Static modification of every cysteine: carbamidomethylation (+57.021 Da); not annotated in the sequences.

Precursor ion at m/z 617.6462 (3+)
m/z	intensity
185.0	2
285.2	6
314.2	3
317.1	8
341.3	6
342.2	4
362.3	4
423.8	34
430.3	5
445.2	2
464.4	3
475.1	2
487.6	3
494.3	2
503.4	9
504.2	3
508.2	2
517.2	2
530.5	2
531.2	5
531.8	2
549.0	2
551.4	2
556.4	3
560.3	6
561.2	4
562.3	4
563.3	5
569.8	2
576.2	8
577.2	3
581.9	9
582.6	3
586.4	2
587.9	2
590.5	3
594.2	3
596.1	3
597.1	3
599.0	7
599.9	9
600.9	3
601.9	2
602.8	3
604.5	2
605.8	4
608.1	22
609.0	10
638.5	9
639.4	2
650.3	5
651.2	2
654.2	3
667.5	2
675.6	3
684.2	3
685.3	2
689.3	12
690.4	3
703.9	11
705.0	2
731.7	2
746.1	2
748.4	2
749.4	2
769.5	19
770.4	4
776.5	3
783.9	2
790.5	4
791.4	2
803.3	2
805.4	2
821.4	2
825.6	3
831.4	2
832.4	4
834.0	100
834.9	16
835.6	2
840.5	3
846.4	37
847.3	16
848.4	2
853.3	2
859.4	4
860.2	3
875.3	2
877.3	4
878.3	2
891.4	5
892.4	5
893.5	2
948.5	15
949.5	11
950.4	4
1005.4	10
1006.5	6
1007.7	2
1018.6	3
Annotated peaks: 185.0: b2, 314.2: b3, 423.8: y8^2, 503.4: b9^2, 563.3: y5, 576.2: b5, 577.2: b5 M+1, 581.9: y11^2, 638.5: y12^2, 650.3: y6, 651.2: y6 M+1, 689.3: b6, 690.4: b6 M+1, 703.9: y13^2, 749.4: y7, 769.5: y14^2, 790.5: b7, 791.4: b7 M+1, 834.0: y15^2, 846.4: y8, 847.3: y8 M+1, 877.3: b8, 878.3: b8 M+1, 1005.4: b9, 1006.5: b9 M+1
Peptide matches: {"AIEMMLTSKPVSSEEAK": 0.99}
Chemical formula: C78H135N19O28S2 | Calculated mass: 1849.9165 Da | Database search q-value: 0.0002 | Precursor neutral mass: 1849.917 Da | Order not shown by the fragments: A1-I2, S13-K17

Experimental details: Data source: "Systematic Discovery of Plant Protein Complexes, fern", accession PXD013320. The sample material stems from Ceratopteris richardii. Sample conditions: run type: fraction series; material: frond extract; extract: native extract, size exclusion chromatography. Enzyme used for proteolysis: trypsin. Spectra from Orbitrap Fusion. The fragment scans are low resolution (about ±0.5 m/z).